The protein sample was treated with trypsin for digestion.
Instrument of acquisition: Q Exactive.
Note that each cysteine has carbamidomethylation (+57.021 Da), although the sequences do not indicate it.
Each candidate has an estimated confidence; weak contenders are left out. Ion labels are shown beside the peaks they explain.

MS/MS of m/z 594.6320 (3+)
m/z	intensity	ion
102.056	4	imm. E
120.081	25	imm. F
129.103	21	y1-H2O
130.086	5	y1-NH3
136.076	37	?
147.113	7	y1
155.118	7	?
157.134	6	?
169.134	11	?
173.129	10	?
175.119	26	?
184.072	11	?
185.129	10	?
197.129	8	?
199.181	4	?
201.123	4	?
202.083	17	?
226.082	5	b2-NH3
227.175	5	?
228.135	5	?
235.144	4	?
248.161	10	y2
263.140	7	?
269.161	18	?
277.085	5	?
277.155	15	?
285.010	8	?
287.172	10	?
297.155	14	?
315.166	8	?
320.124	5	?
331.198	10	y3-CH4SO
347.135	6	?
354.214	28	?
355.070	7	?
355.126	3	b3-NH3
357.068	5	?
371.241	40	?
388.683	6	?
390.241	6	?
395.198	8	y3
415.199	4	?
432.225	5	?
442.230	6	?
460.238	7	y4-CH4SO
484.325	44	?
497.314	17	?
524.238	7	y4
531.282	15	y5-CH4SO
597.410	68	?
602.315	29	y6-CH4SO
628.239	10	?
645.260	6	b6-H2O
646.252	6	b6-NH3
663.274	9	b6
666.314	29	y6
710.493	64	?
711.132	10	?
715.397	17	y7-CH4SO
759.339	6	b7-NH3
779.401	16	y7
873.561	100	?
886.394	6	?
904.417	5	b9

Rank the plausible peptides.
QNEGSFLAGVLAAEM(ox)TK
Conf.: 99%
Also possible: none close
Apparently also in the isolation window: GGSIYLLLPVR (2+), giving y1 175.119, b3 202.083, b4 315.166, y3 371.241, y4 484.325, y5 597.410, y6 710.493, y7 873.561